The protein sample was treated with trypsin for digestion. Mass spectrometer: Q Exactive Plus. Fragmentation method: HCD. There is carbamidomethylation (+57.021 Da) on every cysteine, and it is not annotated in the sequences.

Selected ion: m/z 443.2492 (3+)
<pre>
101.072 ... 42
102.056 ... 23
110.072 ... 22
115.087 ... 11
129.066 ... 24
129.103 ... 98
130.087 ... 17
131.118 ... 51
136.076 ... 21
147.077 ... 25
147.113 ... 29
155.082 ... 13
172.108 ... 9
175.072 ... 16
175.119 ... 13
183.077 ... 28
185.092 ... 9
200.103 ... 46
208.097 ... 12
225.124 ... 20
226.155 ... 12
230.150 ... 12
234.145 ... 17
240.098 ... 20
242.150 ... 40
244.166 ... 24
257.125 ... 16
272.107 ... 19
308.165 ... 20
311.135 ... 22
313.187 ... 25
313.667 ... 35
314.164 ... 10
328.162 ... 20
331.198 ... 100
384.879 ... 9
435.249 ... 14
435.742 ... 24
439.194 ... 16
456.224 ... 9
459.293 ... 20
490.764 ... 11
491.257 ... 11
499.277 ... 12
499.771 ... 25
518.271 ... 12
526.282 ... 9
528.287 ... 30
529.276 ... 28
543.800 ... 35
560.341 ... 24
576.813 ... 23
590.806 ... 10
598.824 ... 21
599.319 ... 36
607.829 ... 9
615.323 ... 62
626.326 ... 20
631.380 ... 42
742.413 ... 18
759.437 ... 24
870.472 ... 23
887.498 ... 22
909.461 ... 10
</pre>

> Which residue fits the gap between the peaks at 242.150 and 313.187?
Difference 71.037, in line with alanine (A) (residue mass 71.037).

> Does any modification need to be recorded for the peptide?
No, nothing to report.

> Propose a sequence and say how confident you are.
IQAQQQATKPSK
Chance of being right: 0.99
Alternative assignments: none found

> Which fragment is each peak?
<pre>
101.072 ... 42 imm. Q
102.056 ... 23 ?
110.072 ... 22 ?
115.087 ... 11 ?
129.066 ... 24 ?
129.103 ... 98 y(1)-H2O
130.087 ... 17 y(1)-NH3
131.118 ... 51 ?
136.076 ... 21 ?
147.077 ... 25 ?
147.113 ... 29 y(1)
155.082 ... 13 ?
172.108 ... 9 internal QA-CO
175.072 ... 16 ?
175.119 ... 13 ?
183.077 ... 28 ?
185.092 ... 9 internal PS
200.103 ... 46 internal QA
208.097 ... 12 ?
225.124 ... 20 b(2)-NH3
226.155 ... 12 internal KP
230.150 ... 12 y(4)++
234.145 ... 17 y(2)
240.098 ... 20 ?
242.150 ... 40 b(2)
244.166 ... 24 ?
257.125 ... 16 internal QQ
272.107 ... 19 ?
308.165 ... 20 ?
311.135 ... 22 ?
313.187 ... 25 b(3)
313.667 ... 35 ?
314.164 ... 10 ?
328.162 ... 20 internal QAQ
331.198 ... 100 y(3)
384.879 ... 9 ?
435.249 ... 14 y(8)-H2O++
435.742 ... 24 y(8)-NH3++
439.194 ... 16 ?
456.224 ... 9 internal QAQQ
459.293 ... 20 y(4)
490.764 ... 11 b(9)-NH3++
491.257 ... 11 ?
499.277 ... 12 b(9)++
499.771 ... 25 y(9)-NH3++
518.271 ... 12 ?
526.282 ... 9 ?
528.287 ... 30 ?
529.276 ... 28 ?
543.800 ... 35 y(10)++
560.341 ... 24 y(5)
576.813 ... 23 ?
590.806 ... 10 ?
598.824 ... 21 y(11)-H2O++
599.319 ... 36 y(11)-NH3++
607.829 ... 9 y(11)++
615.323 ... 62 ?
626.326 ... 20 ?
631.380 ... 42 y(6)
742.413 ... 18 y(7)-NH3
759.437 ... 24 y(7)
870.472 ... 23 y(8)-NH3
887.498 ... 22 y(8)
909.461 ... 10 ?
</pre>

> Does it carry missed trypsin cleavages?
The peptide contains none.

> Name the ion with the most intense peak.
Ion: y(3). m/z: 331.198. Corresponds to the last 3 residues (PSK), charge 1+.

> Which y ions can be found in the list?
y1, y2, y3, y4, y5, y6, y7, y8, y10 and y11.

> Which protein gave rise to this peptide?
SRC kinase signaling inhibitor 1 (Srcin1, Q9QWI6), residues 1201 to 1212.